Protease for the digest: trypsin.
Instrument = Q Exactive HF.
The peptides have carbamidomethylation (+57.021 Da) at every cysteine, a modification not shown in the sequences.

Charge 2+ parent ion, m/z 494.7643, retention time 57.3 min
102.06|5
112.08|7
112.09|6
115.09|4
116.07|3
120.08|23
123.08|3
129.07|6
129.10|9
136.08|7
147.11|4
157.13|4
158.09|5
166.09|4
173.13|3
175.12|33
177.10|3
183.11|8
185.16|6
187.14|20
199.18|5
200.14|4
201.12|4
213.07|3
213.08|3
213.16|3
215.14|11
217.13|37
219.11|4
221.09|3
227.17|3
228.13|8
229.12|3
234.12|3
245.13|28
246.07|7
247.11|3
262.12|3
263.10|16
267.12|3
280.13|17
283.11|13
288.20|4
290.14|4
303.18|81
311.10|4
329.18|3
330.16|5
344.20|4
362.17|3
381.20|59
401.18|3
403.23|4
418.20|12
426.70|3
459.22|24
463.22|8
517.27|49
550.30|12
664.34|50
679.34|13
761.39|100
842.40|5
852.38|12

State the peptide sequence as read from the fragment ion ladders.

For the precursor at m/z 494.7643 in charge state 2+, the neutral mass is 987.514 Da.

y ions, from the C-terminus, starting at water plus a proton (19.018):
y1 175.12: +156.10 = R
y2 303.18: +128.06 = Q
y3 418.20: +115.02 = D
y4 517.27: +99.07 = V
y5 664.34: +147.07 = F
y6 761.39: +97.05 = P
Last y ion to whole peptide (MH+): 227.13 = maybe A + R, or L/I + N, or Q + V; order not shown

Reading the b ions from the N-terminus, with a proton (1.007) as the start:
b? 129.07: +128.06 = maybe Q, or A + G; order not shown
b? 228.13: +99.06 = V

These steps get as far as <128.06>VPFVDQR, leaving the gaps open.

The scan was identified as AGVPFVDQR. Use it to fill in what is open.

128.06 = AG (calculated 128.059)
Calculated mass 987.514 Da; observed 987.514 Da.

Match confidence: 99%
Fragment annotation: 112.09 (immonium R-NH3), 120.08 (immonium F), 129.07 (b2), 158.09 (y1-NH3), 175.12 (y1), 200.14 (a3), 217.13 (int PF-CO), 228.13 (b3), 245.13 (int PF), 303.18 (y2), 344.20 (int VPF), 362.17 (int FVD), 381.20 (y6^2+), 401.18 (y3-NH3), 418.20 (y3), 459.22 (int PFVD), 517.27 (y4), 664.34 (y5), 761.39 (y6)